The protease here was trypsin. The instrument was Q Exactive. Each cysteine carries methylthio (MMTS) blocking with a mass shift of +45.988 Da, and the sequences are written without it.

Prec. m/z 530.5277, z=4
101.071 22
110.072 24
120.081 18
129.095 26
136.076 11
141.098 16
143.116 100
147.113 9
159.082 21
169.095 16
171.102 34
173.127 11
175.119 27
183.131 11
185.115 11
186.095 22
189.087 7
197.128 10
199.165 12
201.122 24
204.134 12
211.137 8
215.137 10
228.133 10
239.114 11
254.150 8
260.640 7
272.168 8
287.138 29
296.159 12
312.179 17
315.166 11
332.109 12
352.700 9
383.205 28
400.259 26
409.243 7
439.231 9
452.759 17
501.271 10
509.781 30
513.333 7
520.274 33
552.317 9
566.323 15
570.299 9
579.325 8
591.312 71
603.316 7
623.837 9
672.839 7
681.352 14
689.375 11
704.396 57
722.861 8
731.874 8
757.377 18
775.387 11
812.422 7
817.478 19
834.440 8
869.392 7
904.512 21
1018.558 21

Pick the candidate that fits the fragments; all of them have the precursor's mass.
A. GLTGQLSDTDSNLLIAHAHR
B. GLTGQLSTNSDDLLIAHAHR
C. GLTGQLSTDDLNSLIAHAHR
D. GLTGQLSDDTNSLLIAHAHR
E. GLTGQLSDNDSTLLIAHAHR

Option C: GLTGQLSTDDLNSLIAHAHR. The counts of b and y ions that match are 14 for A, 13 for B, 19 for C, 13 for D and 12 for E.

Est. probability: 99%
Fragment annotation: 175.119 is y1, 312.179 is y2, 520.274 is y4, 260.640 is y4++, 591.312 is y5, 296.159 is y5++, 704.396 is y6, 352.700 is y6++, 817.478 is y7, 409.243 is y7++, 904.512 is y8, 452.759 is y8++, 1018.558 is y9, 509.781 is y9++, 566.323 is y10++, 623.837 is y11++, 681.352 is y12++, 731.874 is y13++, 775.387 is y14++, 501.271 is y9-NH3++, 672.839 is y12-NH3++, 254.150 is b3-H2O, 439.231 is b5-H2O, 552.317 is b6-H2O, 143.116 is a2, 173.127 is internal LS-CO, 189.087 is internal ST, 197.128 is internal LT-H2O, 201.122 is internal LS, 215.137 is internal LT, 228.133 is internal LN, 315.166 is internal LNS, 332.109 is internal TDD, 101.071 is Imm-Q, 110.072 is Imm-H